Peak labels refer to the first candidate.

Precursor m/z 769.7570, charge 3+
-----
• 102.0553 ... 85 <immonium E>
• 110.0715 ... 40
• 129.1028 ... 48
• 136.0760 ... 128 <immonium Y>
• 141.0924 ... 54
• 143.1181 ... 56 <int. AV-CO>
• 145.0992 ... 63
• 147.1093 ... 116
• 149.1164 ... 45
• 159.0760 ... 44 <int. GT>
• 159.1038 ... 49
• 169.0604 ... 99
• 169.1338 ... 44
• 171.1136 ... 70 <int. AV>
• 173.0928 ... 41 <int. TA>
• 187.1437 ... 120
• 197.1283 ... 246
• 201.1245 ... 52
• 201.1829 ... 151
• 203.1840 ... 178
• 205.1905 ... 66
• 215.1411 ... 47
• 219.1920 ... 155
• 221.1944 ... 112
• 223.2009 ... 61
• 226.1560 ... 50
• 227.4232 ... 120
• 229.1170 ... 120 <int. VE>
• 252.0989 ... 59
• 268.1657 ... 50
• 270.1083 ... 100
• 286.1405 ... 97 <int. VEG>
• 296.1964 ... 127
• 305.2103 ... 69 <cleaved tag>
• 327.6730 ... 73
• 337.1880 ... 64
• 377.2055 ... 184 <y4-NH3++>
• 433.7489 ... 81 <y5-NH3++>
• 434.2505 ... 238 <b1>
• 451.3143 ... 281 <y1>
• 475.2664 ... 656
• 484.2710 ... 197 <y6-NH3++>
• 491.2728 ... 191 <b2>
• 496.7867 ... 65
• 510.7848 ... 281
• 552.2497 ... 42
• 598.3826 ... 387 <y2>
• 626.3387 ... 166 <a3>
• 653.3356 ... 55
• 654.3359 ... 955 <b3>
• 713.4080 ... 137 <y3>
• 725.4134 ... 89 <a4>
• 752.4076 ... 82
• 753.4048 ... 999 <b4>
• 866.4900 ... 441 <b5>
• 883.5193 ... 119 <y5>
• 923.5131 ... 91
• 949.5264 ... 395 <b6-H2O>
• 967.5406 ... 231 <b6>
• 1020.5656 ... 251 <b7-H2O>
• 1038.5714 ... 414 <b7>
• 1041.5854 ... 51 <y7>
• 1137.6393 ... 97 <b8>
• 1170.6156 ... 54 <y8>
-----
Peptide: (+304.21)-EGYVLTAVEGTIGDFK(+304.21)
Estimated probability: 0.99
Close rivals: none in contention
Chemical formula: C91[13C]14H167N23[15N]2O32 | Monoisotopic mass: 2306.2619 Da | Error: -5.5 ppm | Cleavages seen: 13 of 15 | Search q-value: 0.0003 | Order not fixed by the main ion series: G10-T11, I12-G13

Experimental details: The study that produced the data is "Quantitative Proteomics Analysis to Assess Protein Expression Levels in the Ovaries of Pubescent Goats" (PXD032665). The sample comes from Capra hircus. Experimental condition: strain: Anhui white goat; material: ovary; itraq mix: prepubertal and pubertal ovaries. The sample was digested using trypsin. The instrument was Q Exactive HF.